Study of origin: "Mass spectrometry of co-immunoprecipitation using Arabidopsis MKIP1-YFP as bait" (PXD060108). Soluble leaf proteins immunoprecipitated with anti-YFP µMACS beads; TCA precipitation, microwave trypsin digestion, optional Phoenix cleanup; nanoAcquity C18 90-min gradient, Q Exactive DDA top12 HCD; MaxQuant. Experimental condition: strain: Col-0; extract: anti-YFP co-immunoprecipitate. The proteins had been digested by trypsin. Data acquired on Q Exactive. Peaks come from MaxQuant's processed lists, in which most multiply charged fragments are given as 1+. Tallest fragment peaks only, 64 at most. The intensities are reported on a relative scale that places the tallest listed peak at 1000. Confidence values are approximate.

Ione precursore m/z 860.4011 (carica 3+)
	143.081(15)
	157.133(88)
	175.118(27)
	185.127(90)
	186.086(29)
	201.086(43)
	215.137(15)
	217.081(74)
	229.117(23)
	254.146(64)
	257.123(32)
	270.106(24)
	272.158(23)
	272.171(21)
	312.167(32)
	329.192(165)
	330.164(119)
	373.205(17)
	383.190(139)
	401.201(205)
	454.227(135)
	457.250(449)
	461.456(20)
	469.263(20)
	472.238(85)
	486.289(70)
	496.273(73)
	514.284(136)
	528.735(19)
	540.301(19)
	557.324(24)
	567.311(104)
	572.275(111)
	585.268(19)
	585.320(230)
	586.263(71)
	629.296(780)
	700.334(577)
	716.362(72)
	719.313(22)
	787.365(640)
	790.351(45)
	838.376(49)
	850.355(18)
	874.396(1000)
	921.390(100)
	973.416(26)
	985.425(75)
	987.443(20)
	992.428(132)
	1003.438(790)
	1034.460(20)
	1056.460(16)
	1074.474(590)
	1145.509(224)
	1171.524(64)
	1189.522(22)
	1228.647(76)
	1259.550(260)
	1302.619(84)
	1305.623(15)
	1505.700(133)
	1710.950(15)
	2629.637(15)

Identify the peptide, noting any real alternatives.
ALSELAMDSSTTLNAAESSAGDGAGPR
Reliability: secure

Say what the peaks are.
874.396: y10 | 1003.438: y11 | 629.296: y7 | 787.365: y9 | 1074.474: y12 | 700.334: y8 | 457.250: y5 | 1259.550: y14 | 585.320: b6 | 1145.509: y13 | 401.201: b4 | 329.192: y3 | 383.190: b4-H2O | 514.284: b5 | 1505.700: b15 | 330.164: int LSE | 572.275: y6 | 567.311: b6-H2O | 185.127: b2 | 157.133: a2 | 1302.619: b13-H2O | 985.425: y11-H2O | 217.081: int SE | 496.273: b5-H2O | 716.362: b7 | 486.289: a5 | 254.146: b3-H2O | 201.086: int AE | 312.167: y3-NH3 | 257.123: int NAA | 186.086: int NA | 175.118: y1 | 557.324: a6 | 272.158: b3 | 1189.522: b12-H2O | 272.171: y2 | 987.443: b10-H2O | 528.735: y12-H2O(2+) | 373.205: a4 | 1056.460: y12-H2O | 215.137: int TL | 143.081: int AA

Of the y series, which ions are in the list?
y1, y2, y3, y5, y6, y7, y8, y9, y10, y11, y12, y13 and y14.